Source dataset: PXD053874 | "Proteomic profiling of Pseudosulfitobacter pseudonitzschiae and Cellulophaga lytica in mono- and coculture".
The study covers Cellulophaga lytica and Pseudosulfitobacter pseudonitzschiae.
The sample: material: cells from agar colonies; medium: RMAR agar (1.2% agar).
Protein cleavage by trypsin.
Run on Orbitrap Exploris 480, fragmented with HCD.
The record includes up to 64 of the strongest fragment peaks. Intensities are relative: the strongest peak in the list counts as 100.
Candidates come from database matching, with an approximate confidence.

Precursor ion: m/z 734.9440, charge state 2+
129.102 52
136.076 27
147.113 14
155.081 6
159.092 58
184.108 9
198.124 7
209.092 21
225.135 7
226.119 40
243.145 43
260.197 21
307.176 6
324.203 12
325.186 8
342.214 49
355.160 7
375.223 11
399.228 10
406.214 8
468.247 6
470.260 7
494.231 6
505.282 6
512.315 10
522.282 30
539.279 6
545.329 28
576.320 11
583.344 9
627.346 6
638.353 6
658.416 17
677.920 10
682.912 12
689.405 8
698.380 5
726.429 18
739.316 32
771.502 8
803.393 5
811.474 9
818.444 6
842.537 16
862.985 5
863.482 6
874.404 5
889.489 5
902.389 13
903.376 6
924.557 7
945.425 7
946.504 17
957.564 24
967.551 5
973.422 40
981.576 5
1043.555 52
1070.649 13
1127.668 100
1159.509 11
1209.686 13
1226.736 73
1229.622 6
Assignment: NKVGLDALIGIDLK
ID confidence: very strong
Elemental formula: C66H117N17O20; Theoretical neutral mass: 1467.8661 Da; Precursor error: +5.0 ppm; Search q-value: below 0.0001; From protein: Putative outer membrane protein (Celly_1932, F0RD54); Taxon: Cellulophaga lytica; Precursor neutral mass: 1467.873 Da
Ion assignments:
129.102 52 y1-H2O
136.076 27 none
147.113 14 y1
155.081 6 none
159.092 58 none
184.108 9 none
198.124 7 none
209.092 21 none
225.135 7 b2-H2O
226.119 40 b2-NH3
243.145 43 b2
260.197 21 y2
307.176 6 none
324.203 12 b3-H2O
325.186 8 b3-NH3
342.214 49 b3
355.160 7 none
375.223 11 y3
399.228 10 none
406.214 8 none
468.247 6 none
470.260 7 none
494.231 6 none
505.282 6 none
512.315 10 b5
522.282 30 none
539.279 6 none
545.329 28 y5
576.320 11 none
583.344 9 none
627.346 6 b6
638.353 6 none
658.416 17 y6
677.920 10 y13++
682.912 12 none
689.405 8 none
698.380 5 b7
726.429 18 precursor-NH3++
739.316 32 none
771.502 8 y7
803.393 5 none
811.474 9 b8
818.444 6 none
842.537 16 y8
862.985 5 none
863.482 6 none
874.404 5 none
889.489 5 none
902.389 13 none
903.376 6 none
924.557 7 b9
945.425 7 none
946.504 17 none
957.564 24 y9
967.551 5 none
973.422 40 none
981.576 5 b10
1043.555 52 none
1070.649 13 y10
1127.668 100 y11
1159.509 11 none
1209.686 13 b12
1226.736 73 y12
1229.622 6 none
Further peaks fit a co-eluting peptide: HIGADMNYAWPGAEIAVMGAK, 3+, precursor 734.69. Ions: y4 (406.214), y5 (505.282), y6 (576.320), y7 (689.405), b7 (739.316), y8 (818.444), b8 (902.389), y10 (946.504), b9 (973.422), y11 (1043.555)